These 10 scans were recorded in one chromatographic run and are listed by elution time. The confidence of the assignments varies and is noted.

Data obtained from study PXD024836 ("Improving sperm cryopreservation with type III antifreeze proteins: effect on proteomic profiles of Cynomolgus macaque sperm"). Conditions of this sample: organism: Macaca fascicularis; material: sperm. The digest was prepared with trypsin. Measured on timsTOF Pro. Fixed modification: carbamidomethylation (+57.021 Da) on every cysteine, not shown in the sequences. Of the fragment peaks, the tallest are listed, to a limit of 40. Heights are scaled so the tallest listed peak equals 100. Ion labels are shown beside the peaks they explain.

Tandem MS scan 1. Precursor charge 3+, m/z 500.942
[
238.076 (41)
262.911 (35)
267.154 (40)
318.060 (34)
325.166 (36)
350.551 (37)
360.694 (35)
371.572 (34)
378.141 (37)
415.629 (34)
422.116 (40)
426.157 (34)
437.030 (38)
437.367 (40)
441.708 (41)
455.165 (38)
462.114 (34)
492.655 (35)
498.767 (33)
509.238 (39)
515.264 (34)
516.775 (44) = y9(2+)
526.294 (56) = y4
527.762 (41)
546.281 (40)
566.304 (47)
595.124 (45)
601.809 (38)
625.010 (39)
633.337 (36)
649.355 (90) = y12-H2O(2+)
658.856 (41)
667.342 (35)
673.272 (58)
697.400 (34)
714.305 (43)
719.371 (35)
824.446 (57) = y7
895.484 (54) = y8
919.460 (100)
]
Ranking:
1. GKPSVHAQVAELHK (50%)

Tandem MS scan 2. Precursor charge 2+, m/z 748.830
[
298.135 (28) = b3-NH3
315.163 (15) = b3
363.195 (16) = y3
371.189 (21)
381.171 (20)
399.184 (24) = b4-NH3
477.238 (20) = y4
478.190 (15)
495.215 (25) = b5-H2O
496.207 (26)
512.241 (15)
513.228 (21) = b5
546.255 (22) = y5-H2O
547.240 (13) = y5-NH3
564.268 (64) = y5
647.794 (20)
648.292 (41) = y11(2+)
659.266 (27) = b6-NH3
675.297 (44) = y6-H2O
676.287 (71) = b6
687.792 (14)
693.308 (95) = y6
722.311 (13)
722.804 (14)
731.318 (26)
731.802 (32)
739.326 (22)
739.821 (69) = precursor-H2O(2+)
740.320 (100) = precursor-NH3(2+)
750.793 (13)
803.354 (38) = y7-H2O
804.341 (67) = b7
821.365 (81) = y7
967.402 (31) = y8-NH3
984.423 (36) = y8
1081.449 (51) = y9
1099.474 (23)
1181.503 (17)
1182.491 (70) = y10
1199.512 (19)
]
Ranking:
1. SNLTN(-nh3)YQESNTSR (65%)
2. SN(-nh3)LTNYQESNTSR (10%)
Positional isomers that this scan does not fully resolve.

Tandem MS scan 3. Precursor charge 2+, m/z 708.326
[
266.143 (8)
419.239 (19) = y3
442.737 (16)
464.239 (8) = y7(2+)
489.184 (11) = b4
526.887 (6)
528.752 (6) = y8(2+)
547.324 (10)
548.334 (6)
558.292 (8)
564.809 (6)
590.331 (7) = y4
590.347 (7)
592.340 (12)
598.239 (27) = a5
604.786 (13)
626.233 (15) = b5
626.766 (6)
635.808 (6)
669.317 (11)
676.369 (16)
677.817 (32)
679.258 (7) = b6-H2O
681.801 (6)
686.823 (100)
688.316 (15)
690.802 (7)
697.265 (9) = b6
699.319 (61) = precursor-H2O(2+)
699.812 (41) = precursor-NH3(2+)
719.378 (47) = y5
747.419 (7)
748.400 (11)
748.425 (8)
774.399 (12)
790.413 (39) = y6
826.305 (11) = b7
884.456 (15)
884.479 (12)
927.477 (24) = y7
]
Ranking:
1. EETEHAEK(carb)LMR (90%)
Intensity explained: 48%; Bond coverage: 6 of 10

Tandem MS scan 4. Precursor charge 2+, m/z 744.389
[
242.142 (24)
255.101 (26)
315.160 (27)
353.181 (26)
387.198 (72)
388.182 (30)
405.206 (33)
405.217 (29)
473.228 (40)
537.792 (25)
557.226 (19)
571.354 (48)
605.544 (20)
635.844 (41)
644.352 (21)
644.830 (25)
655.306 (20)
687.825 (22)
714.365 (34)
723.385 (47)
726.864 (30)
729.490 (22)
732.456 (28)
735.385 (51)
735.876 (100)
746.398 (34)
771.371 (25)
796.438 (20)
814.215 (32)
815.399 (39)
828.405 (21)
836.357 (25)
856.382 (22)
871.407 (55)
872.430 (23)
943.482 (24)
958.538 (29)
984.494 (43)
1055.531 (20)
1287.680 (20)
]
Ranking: no confident match

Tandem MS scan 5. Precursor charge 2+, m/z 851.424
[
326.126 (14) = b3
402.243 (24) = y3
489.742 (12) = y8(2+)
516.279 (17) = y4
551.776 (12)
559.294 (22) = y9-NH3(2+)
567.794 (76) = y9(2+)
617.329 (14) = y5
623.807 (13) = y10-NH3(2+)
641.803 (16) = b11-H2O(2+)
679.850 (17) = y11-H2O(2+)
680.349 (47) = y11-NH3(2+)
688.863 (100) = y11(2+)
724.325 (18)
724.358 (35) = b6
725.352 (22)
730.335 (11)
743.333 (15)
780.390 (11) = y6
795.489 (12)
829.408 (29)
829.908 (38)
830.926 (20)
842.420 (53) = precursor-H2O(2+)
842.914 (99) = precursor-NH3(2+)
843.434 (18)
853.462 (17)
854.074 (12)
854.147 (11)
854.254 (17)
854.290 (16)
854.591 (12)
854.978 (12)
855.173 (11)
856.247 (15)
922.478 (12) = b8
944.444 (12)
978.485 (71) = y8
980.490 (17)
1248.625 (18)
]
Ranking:
1. N(-nh3)LDIERPTYTNLNR (70%)

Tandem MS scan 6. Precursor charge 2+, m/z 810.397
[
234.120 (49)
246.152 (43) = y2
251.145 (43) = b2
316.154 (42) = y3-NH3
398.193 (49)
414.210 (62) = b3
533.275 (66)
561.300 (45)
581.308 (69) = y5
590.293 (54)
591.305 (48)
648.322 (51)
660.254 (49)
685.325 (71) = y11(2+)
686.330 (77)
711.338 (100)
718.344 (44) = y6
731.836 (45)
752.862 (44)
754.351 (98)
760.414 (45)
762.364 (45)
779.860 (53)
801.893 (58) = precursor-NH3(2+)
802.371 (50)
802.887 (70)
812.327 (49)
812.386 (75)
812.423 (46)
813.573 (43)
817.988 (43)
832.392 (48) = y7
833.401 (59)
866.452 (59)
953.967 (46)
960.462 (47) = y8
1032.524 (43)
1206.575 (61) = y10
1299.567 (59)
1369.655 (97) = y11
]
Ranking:
1. LHYFVQNHFTSAR (99%)
Intensity explained: 31%; Bond coverage: 7 of 12

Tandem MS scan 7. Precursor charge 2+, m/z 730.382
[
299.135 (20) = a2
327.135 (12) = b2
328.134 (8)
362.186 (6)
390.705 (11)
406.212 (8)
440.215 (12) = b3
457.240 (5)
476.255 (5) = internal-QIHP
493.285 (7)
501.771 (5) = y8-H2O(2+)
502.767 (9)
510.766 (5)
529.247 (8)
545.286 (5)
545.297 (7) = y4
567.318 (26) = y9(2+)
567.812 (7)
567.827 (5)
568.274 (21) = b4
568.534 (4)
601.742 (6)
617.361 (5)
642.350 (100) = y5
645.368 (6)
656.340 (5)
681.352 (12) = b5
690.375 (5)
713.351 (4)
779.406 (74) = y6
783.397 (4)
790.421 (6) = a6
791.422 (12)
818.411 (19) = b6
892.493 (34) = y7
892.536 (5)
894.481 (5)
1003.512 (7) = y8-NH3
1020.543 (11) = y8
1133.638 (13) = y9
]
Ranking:
1. YYLQIHPQELR (99%)
Intensity explained: 73%; Bond coverage: 6 of 10

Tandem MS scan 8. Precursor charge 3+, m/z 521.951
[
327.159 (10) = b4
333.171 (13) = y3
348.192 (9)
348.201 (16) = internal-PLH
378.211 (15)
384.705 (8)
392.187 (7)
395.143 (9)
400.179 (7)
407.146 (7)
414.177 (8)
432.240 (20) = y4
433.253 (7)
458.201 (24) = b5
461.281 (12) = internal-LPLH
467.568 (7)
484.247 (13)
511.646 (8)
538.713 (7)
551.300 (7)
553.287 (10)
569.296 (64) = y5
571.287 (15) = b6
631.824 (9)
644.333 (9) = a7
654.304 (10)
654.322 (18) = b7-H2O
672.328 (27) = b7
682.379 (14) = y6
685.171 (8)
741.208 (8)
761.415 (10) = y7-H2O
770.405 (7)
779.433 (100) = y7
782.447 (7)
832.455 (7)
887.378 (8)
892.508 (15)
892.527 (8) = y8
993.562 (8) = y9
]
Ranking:
1. SLS(-h2o)GMLTLPLHVGEK (45%)
2. S(-h2o)LSGMLTLPLHVGEK (40%)
Positional isomers that this scan does not fully resolve.

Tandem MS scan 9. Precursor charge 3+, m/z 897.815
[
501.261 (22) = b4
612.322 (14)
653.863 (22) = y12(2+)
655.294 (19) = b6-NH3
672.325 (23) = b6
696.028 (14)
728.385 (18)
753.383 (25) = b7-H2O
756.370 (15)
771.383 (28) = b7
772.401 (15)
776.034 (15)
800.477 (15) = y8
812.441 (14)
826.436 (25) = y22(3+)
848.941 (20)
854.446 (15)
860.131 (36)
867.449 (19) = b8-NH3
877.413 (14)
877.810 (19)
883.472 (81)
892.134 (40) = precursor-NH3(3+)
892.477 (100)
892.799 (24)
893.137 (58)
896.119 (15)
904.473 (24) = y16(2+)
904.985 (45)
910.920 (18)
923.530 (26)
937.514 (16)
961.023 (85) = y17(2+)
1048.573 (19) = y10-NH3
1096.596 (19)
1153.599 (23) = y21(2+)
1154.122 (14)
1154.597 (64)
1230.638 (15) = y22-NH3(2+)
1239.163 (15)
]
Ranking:
1. LTK(carb)DGNVLLQEMQIQHPTASLIAK (40%)

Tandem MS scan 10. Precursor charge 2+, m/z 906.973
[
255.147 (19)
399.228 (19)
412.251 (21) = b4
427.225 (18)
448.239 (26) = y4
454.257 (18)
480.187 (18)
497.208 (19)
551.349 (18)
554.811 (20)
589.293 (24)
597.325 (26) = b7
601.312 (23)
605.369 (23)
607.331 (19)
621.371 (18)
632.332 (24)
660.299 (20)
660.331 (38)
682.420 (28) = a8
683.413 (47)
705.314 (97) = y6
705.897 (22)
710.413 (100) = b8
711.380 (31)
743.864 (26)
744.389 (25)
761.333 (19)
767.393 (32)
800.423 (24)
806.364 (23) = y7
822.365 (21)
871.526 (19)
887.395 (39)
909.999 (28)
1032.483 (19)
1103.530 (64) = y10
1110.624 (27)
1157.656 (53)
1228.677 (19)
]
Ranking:
1. QAVLGAGLPISTPCTTIN (85%)
Intensity explained: 33%; Bond coverage: 6 of 17